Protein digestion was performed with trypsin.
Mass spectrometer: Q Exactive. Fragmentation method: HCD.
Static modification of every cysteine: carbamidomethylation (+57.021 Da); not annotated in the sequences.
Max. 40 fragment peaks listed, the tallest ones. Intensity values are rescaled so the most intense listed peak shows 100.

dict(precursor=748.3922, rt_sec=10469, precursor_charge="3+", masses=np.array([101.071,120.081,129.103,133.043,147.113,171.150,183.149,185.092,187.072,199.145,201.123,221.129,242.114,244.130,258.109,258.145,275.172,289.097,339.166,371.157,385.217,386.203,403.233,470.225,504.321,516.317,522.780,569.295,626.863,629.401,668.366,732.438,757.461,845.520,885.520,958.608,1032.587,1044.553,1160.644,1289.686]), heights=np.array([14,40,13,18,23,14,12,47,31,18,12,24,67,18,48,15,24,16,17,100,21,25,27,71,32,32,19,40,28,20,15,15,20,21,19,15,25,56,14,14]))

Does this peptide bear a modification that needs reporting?
Yes, it bears acetylation on the N-terminus.

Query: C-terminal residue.
K, that is, lysine.

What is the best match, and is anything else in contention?
1. (ac)-AAGEVVVAGSAEQFQQLLQQK (near certain, 99%)

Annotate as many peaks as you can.
m/z 101.071: Q immonium
m/z 120.081: F immonium
m/z 129.103: y1-H2O
m/z 147.113: y1
m/z 171.150: VV-CO internal
m/z 185.092: b2
m/z 187.072: GE internal
m/z 199.145: VV internal
m/z 242.114: b3
m/z 258.109: EQ internal
m/z 258.145: y2-NH3
m/z 275.172: y2
m/z 371.157: b4
m/z 385.217: y3-H2O
m/z 386.203: y3-NH3
m/z 403.233: y3
m/z 470.225: b5
m/z 516.317: y4
m/z 569.295: b6
m/z 629.401: y5
m/z 668.366: b7
m/z 757.461: y6
m/z 885.520: y7
m/z 1032.587: y8
m/z 1160.644: y9
m/z 1289.686: y10

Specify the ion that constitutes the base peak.
Assignment for m/z 371.157: b4, i.e. the first 4 residues (AAGE), charge 1+.

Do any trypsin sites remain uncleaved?
No missed cleavages.

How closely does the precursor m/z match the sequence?
Compared with the calculated m/z (748.3937), the error amounts to -2.0 ppm.